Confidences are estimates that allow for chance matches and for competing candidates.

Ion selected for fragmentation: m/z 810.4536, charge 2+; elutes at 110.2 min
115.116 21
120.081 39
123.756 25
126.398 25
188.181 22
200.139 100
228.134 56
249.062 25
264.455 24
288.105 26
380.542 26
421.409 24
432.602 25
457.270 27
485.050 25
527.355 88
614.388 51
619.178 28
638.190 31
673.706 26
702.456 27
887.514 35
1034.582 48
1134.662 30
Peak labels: 527.355 is y5, 614.388 is y6 +S, 887.514 is y9 +TTA, 1034.582 is y10 +F, 228.134 is b2 +NI, 200.139 is a2, 120.081 is imm(F)
Leading candidate: NITSAVFTTASPIIGK (highly likely, 90%)
Modified residues: none
Share of listed intensity explained: 49%
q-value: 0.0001
Taxon: Sparus aurata

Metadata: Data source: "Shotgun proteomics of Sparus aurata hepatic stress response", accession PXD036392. The biological material was derived from Sparus aurata. Sample conditions: material: liver; trial: overcrowding; time: 54 days. Proteins were proteolysed with trypsin. The spectra were recorded on Q Exactive.